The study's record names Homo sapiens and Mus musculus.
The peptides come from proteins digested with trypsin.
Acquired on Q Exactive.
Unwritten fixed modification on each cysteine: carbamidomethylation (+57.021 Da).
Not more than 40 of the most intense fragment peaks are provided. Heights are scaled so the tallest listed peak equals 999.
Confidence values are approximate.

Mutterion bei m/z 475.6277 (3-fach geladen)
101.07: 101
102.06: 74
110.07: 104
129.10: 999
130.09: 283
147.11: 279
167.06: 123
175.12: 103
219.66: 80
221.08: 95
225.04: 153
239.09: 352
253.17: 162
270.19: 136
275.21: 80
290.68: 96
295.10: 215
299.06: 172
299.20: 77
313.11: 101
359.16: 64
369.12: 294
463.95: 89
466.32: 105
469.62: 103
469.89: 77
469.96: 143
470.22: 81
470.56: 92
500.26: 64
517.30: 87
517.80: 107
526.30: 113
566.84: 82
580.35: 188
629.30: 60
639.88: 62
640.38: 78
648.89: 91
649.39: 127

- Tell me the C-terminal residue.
  Lysine (K).

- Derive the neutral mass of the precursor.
  1423.861 Da. Working: subtract the proton mass 1.00728 from the m/z, then multiply by 3.

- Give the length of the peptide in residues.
  12 residues long.

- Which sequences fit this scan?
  {"LRPVNQNKTVKK": "confident"}

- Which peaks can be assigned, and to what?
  [(101.07, "immonium Q"), (129.10, "y_1-H2O"), (130.09, "y_1-NH3"), (147.11, "y_1"), (175.12, "b_3-H2O 2+"), (253.17, "b_2-NH3"), (270.19, "b_2"), (275.21, "y_2"), (290.68, "b_5 2+"), (466.32, "b_4"), (469.62, "parent-H2O 3+"), (469.96, "parent-NH3 3+"), (517.30, "b_9-H2O 2+"), (517.80, "b_9-H2O 2+ isotope"), (526.30, "b_9 2+"), (566.84, "b_10-H2O 2+"), (580.35, "b_5"), (639.88, "b_11 2+"), (640.38, "b_11 2+ isotope")]